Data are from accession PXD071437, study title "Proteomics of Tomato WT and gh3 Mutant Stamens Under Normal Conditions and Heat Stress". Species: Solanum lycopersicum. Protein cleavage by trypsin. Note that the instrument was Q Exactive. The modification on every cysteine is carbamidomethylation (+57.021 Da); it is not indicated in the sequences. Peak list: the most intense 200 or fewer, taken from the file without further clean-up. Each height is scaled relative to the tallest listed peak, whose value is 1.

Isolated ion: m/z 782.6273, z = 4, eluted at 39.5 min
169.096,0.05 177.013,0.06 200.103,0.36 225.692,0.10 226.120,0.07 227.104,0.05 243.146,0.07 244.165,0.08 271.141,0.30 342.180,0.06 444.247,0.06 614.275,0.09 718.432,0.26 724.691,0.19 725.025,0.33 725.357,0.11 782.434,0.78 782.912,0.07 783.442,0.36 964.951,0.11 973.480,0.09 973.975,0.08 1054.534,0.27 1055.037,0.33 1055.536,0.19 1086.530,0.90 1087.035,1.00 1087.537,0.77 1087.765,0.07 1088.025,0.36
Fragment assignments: int(AP) (169.096), b(3) (200.103), int(PE) (227.104), a(4) (243.146), y(2) (244.165), b(4) (271.141), b(5) (342.180), y(4) (444.247), int(PESGDK) (614.275), y(20)³⁺ (724.691), y(20)³⁺ M+1 (725.025), y(20)³⁺ M+2 (725.357), y(18)²⁺ (973.480), y(18)²⁺ M+1 (973.975), y(20)-CH4SO²⁺ (1054.534), y(20)-CH4SO²⁺ M+1 (1055.037), y(20)-CH4SO²⁺ M+2 (1055.536), y(20)²⁺ (1086.530), y(20)²⁺ M+1 (1087.035), y(20)²⁺ M+2 (1087.537)
Peptide: GAAAASGAENGVPESGDKPVQM[Oxidation]ETDAKVEAPK
P(correct): 60%
Precursor neutral mass: 3126.480 Da